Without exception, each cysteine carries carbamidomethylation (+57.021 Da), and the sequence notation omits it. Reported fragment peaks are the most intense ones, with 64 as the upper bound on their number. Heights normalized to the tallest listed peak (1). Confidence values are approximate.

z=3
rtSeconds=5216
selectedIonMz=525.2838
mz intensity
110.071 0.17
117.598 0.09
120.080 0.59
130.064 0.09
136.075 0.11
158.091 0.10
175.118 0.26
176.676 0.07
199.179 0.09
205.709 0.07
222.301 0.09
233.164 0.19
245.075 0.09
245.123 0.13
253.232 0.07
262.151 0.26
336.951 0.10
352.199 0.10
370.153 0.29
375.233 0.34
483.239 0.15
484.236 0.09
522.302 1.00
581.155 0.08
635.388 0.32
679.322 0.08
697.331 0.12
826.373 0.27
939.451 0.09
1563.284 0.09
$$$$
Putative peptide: MTHIVDELLFLSR, very strong
Modifications: none
Monoisotopic mass: 1572.8334 Da
Precursor error: -2.4 ppm
Bonds covered: 9 of 12
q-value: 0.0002
From protein: histidine kinase (cztS, A0A0K2G7R8)
Neutral mass: 1572.830 Da
Peak assignments:
| m/z | ion |
|---|---|
| 110.071 | Imm-H |
| 120.080 | Imm-F |
| 158.091 | y1-NH3 |
| 175.118 | y1 |
| 245.075 | DE internal |
| 245.123 | y2-NH3 |
| 262.151 | y2 |
| 352.199 | THI internal |
| 370.153 | b3 |
| 375.233 | y3 |
| 483.239 | b4 |
| 522.302 | y4 |
| 635.388 | y5 |
| 679.322 | b6-H2O |
| 697.331 | b6 |
| 826.373 | b7 |
| 939.451 | b8 |

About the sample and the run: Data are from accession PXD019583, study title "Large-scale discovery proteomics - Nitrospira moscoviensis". Taxon: Nitrospira moscoviensis. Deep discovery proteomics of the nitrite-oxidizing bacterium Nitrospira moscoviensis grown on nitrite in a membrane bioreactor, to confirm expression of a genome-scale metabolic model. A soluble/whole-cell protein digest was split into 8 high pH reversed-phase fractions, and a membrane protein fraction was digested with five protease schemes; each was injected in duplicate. Recorded for this sample: run type: fraction series; strain: M-1; genome: NZ_CP011801.1; material: cells; medium: NOB mineral salts medium with nitrite; setting: membrane bioreactor, steady state; extract: soluble protein fraction, high pH reversed-phase fractionated; fraction: high pH fraction 7. Digestion was done with trypsin. The instrument in this experiment was Q Exactive.